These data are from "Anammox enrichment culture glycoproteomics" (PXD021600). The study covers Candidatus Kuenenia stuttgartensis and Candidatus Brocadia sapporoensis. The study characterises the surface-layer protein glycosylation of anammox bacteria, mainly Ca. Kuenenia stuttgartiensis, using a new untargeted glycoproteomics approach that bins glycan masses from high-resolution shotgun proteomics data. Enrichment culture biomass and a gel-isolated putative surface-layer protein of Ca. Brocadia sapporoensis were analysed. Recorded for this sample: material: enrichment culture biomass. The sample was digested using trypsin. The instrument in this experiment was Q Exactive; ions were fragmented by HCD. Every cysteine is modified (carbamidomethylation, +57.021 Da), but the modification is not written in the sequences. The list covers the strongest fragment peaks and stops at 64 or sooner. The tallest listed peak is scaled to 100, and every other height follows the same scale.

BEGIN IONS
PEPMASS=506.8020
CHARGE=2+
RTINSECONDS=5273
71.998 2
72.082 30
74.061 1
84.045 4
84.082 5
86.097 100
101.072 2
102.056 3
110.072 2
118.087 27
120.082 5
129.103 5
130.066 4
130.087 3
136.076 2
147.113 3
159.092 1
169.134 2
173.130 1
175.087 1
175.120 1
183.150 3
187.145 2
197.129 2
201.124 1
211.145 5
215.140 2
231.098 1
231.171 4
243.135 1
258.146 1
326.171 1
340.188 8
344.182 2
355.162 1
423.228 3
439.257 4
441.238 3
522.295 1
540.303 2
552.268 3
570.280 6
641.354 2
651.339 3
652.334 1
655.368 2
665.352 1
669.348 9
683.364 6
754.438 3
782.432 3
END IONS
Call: VPLETELIV (prob. 65%); else VPIETELIV (prob. 30%)
The I/L forms fit the peaks equally well.
Peak assignments, taking the likeliest candidate: 118.087 y1+ | 231.171 y2+ | 197.129 b2+ | 439.257 b4+ | 540.303 b5+ | 669.348 b6+ | 782.432 b7+ | 522.295 b5-H2O+ | 651.339 b6-H2O+ | 169.134 a2+ | 641.354 a6+ | 754.438 a7+ | 183.150 int. PL-CO | 211.145 int. PL | 215.140 int. LE-CO | 231.098 int. ET | 243.135 int. LE | 326.171 int. LET-H2O | 340.188 int. PLE | 344.182 int. LET | 441.238 int. PLET | 570.280 int. PLETE | 683.364 int. PLETEL | 72.082 imm. V | 74.061 imm. T | 84.045 imm. E-H2O | 86.097 imm. L/I | 102.056 imm. E